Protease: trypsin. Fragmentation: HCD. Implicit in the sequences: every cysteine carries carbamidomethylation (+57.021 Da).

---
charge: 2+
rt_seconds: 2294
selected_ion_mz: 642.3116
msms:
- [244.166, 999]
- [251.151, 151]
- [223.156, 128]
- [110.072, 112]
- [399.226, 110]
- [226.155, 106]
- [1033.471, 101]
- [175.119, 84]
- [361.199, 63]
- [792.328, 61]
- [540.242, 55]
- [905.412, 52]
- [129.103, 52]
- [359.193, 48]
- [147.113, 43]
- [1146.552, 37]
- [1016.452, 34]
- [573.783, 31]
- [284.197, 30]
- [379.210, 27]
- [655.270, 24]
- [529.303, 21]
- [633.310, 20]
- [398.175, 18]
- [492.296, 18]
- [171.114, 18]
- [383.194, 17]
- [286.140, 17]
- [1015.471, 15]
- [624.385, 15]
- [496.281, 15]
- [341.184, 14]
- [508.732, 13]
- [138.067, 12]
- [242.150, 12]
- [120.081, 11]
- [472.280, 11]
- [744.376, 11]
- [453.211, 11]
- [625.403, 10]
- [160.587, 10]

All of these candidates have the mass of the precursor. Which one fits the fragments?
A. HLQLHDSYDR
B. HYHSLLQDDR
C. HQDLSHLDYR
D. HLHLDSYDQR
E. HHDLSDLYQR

A, i.e. HLQLHDSYDR. b and y ions that find a matching peak: 13 for A, 3 for B, 4 for C, 5 for D and 3 for E.

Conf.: very high
Ion assignments:
immonium H	110.072
y1	175.119
a2	223.156
b2	251.151
b3-H2O	361.199
b3	379.210
y3	453.211
b4	492.296
y4	540.242
y9++	573.783
precursor-H2O++	633.310
y5	655.270
b6	744.376
y6	792.328
y7	905.412
y8-NH3	1016.452
y8	1033.471
y9	1146.552